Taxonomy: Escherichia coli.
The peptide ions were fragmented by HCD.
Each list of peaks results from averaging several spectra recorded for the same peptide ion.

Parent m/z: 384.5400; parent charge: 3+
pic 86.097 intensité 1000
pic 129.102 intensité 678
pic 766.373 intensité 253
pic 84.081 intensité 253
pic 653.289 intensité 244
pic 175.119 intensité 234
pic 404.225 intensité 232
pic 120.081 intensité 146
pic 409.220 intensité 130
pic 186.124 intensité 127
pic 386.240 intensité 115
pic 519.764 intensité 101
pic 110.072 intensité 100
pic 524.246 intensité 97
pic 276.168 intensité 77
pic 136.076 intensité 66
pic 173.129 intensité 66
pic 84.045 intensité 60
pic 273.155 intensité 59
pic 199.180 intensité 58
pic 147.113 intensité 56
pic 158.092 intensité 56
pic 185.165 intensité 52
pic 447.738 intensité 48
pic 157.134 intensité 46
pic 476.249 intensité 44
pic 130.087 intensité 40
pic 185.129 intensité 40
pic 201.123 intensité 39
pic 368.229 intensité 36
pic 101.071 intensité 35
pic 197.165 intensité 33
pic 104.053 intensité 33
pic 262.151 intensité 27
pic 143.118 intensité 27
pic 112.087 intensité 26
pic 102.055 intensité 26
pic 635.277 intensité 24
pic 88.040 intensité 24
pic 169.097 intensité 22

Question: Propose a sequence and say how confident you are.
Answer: LSGKIEDFSR
Certainty: 99%
Alternatives: none in contention

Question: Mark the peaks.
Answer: 175.119 -> y(1), 262.151 -> y(2), 409.220 -> y(3), 524.246 -> y(4), 653.289 -> y(5), 766.373 -> y(6), 447.738 -> y(7)(2+), 476.249 -> y(8)(2+), 519.764 -> y(9)(2+), 201.123 -> b(2), 386.240 -> b(4), 158.092 -> y(1)-NH3, 635.277 -> y(5)-H2O, 368.229 -> b(4)-H2O, 173.129 -> a(2), 186.124 -> internal GK, 273.155 -> internal SGK, 84.045 -> immonium E-H2O, 84.081 -> immonium K-NH3, 86.097 -> immonium L/I, 88.040 -> immonium D, 102.055 -> immonium E, 112.087 -> immonium R-NH3, 120.081 -> immonium F